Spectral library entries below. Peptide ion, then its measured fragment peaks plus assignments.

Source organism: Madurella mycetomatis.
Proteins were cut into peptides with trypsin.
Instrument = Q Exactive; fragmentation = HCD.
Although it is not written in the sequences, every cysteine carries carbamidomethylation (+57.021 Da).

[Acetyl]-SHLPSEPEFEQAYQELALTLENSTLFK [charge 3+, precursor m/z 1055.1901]
147.113 -> 11 y1+
181.097 -> 8
187.144 -> 8 internal LT-CO
207.113 -> 8
215.139 -> 16 internal LT
227.103 -> 13 internal EP
240.097 -> 19 internal EQ-H2O
241.081 -> 10
243.133 -> 8 internal EL
249.098 -> 24 b2-H2O+
258.108 -> 35 internal EQ
267.109 -> 100 b2+
277.118 -> 13 internal EF
292.129 -> 25 internal YQ
294.181 -> 27 y2+
314.134 -> 7 internal PSE
352.198 -> 15 a3+
354.165 -> 8
363.165 -> 10 internal QAY
371.193 -> 10 internal QEL
374.170 -> 11 internal PEF
380.193 -> 91 b3+
396.149 -> 8
404.145 -> 7
405.181 -> 8
407.265 -> 11 y3+
421.172 -> 17 internal YQE
492.211 -> 9 internal EQAY
503.213 -> 19 internal EPEF
508.314 -> 16 y4+
509.236 -> 7
527.242 -> 8
533.746 -> 7 b9++
540.231 -> 12 internal PSEPE
564.278 -> 10 b5+
595.348 -> 14 y5+
598.266 -> 12 b10++
631.272 -> 17 internal PEFEQ
675.310 -> 23 b6-H2O+
687.300 -> 8 internal PSEPEF
693.320 -> 71 b6+
697.814 -> 23 b12++
702.311 -> 14 internal PEFEQA
709.389 -> 24 y6+
816.342 -> 9
838.431 -> 32 y7+
907.898 -> 9 b15++
908.386 -> 10
919.415 -> 45 b8+
944.397 -> 11
951.514 -> 26 y8+
1015.437 -> 16
1052.562 -> 41 y9+
1066.485 -> 29 b9+
1122.473 -> 8
1165.648 -> 27 y10+
1167.673 -> 7
1195.527 -> 26 b10+
1236.690 -> 22 y11+
1323.588 -> 27 b11+
1349.781 -> 8
1394.626 -> 42 b12+
1435.601 -> 7
1557.686 -> 20 b13+
Estimated probability: 0.99

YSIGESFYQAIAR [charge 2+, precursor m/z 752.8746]
158.093 -> 6 y1-NH3+
159.077 -> 7 internal GE-CO
159.092 -> 8
166.086 -> 8
171.113 -> 16 internal IG
173.093 -> 11
173.128 -> 25 internal SI-CO
175.119 -> 25 y1+
178.086 -> 15
185.092 -> 10
187.071 -> 11 internal GE
197.128 -> 9
199.109 -> 9
200.141 -> 7
201.123 -> 26 internal SI
211.144 -> 7
212.103 -> 13
215.139 -> 24
217.142 -> 6
223.108 -> 23 a2+
229.118 -> 6
230.114 -> 15
233.092 -> 13 b2-H2O+
238.126 -> 8
243.133 -> 24
246.155 -> 9 y2+
251.102 -> 16 b2+
254.150 -> 18
258.145 -> 8 internal SIG
272.160 -> 8
273.163 -> 9
292.128 -> 8 internal YQ
300.156 -> 16 internal IGE
302.152 -> 10
313.188 -> 7 internal QAI
318.181 -> 7
325.187 -> 8
339.209 -> 10
359.238 -> 9 y3+
377.182 -> 9
384.190 -> 7
430.277 -> 10 y4+
498.283 -> 10
526.300 -> 8
541.319 -> 10
558.336 -> 19 y5+
721.398 -> 32 y6+
736.332 -> 7
778.429 -> 8
848.444 -> 8
865.966 -> 8
868.469 -> 14 y7+
955.495 -> 50 y8+
962.454 -> 17
980.556 -> 14
1018.687 -> 9
1084.541 -> 26 y9+
1141.563 -> 100 y10+
1155.397 -> 8
1254.659 -> 18 y11+
1341.708 -> 10
1343.672 -> 9
1358.810 -> 8
1387.130 -> 8
Estimated probability: 0.99

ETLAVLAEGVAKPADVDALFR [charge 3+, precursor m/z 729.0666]
140.070 -> 10
143.118 -> 5 internal AV-CO
157.133 -> 8 internal LA-CO
159.092 -> 10
171.112 -> 6 internal AV
175.119 -> 9 y1+
185.092 -> 7
185.128 -> 13 internal LA
187.087 -> 6
187.108 -> 11 internal DV-CO
191.081 -> 29
195.077 -> 9
200.139 -> 13 internal AK
201.087 -> 7 internal AE
203.102 -> 35 a2+
213.087 -> 20 b2-H2O+
213.159 -> 5 internal VL
215.103 -> 7 internal DV
215.139 -> 7 internal TL
217.133 -> 7
231.098 -> 10 b2+
245.128 -> 7
258.108 -> 12 internal AEG
280.165 -> 7
284.123 -> 7 internal PAD
284.196 -> 9 internal LAV
285.087 -> 6
286.140 -> 6 internal EGV
302.112 -> 18
305.162 -> 5 y2-NH3+
308.161 -> 15
316.166 -> 8
322.155 -> 31
326.171 -> 30 b3-H2O+
329.182 -> 10
339.165 -> 5
344.182 -> 7 b3+
348.119 -> 9
350.149 -> 28
357.177 -> 9 internal AEGV
371.193 -> 6 internal LAEG
383.192 -> 5 internal PADV
397.207 -> 20 b4-H2O+
415.222 -> 5 b4+
428.215 -> 5
442.268 -> 5
465.177 -> 56
470.256 -> 5
496.276 -> 9 b5-H2O+
498.219 -> 5 internal PADVD
506.309 -> 33 y4+
518.297 -> 6
621.337 -> 5 y5+
720.402 -> 22 y6+
786.340 -> 7
835.426 -> 8 y7+
836.449 -> 6 y16++
899.422 -> 13
906.465 -> 8 y8+
1003.520 -> 100 y9+
1131.615 -> 18 y10+
1202.654 -> 24 y11+
1358.739 -> 8 y13+
1487.810 -> 5
Estimated probability: 0.99

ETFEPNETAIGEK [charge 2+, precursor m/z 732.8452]
140.070 -> 12
147.112 -> 27 y1+
167.082 -> 12
169.133 -> 8
175.119 -> 20
181.097 -> 8
185.092 -> 15
195.076 -> 23
197.128 -> 11
201.123 -> 14
203.103 -> 15 a2+
212.103 -> 15
213.070 -> 9
213.086 -> 43 b2-H2O+
221.128 -> 12
223.108 -> 100
229.117 -> 9
231.097 -> 17 b2+
243.134 -> 11
244.130 -> 8
249.123 -> 19
249.159 -> 12
251.102 -> 23
277.118 -> 25
297.157 -> 8
308.125 -> 11
314.148 -> 12
327.130 -> 11
333.177 -> 36 y3+
341.146 -> 31 internal EPN
342.145 -> 12
360.155 -> 17 b3-H2O+
378.203 -> 10
398.165 -> 7
424.182 -> 10
442.195 -> 14 internal PNET
446.259 -> 29 y4+
479.746 -> 13 y9++
495.220 -> 17
496.205 -> 9
513.228 -> 23 internal PNETA
517.296 -> 23 y5+
529.247 -> 7
535.216 -> 7
609.313 -> 11
618.346 -> 21 y6+
631.299 -> 8
715.412 -> 38
716.406 -> 10
747.397 -> 12 y7+
861.432 -> 25 y8+
908.402 -> 8
913.582 -> 18
915.529 -> 19
958.487 -> 82 y9+
1023.507 -> 8
1028.601 -> 14
1044.564 -> 19
1069.526 -> 10 y10-H2O+
1086.582 -> 9
1087.535 -> 12 y10+
1143.624 -> 13
1177.580 -> 11
1214.678 -> 32
Estimated probability: 0.99

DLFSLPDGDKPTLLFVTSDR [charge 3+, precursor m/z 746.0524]
143.118 -> 8
159.076 -> 9
171.113 -> 13
175.119 -> 22 y1+
183.112 -> 7
185.092 -> 7 internal PD-CO
201.088 -> 7
201.123 -> 74 a2+
213.087 -> 11 internal PD
226.119 -> 9
229.118 -> 36 b2+
234.144 -> 11
235.108 -> 9 internal FS
240.133 -> 30
242.150 -> 8
246.181 -> 13
258.144 -> 13
270.108 -> 14 internal PDG
283.140 -> 12
329.182 -> 13
330.129 -> 7
332.208 -> 8
350.220 -> 8
374.245 -> 8 internal LLF
376.187 -> 10 b3+
385.135 -> 36 internal PDGD
445.206 -> 29 b4-H2O+
475.283 -> 8
478.224 -> 14 y4+
494.272 -> 9
513.229 -> 20 internal PDGDK
522.269 -> 24
529.373 -> 9
531.222 -> 7
574.255 -> 7
577.291 -> 18 y5+
593.308 -> 8
635.351 -> 8
659.282 -> 14
664.349 -> 9
687.330 -> 9
692.372 -> 14
724.359 -> 32 y6+
735.415 -> 10
744.356 -> 9
755.347 -> 9
763.410 -> 17
772.361 -> 14
805.455 -> 11
830.930 -> 16 y15++
831.956 -> 7
837.444 -> 14 y7+
857.435 -> 7
876.493 -> 19
937.482 -> 9
950.526 -> 12 y8+
1051.581 -> 9 y9+
1102.618 -> 26
1103.603 -> 12
1131.623 -> 8
1148.629 -> 100 y10+
1215.700 -> 12
1314.751 -> 9
2186.035 -> 7
Estimated probability: 0.99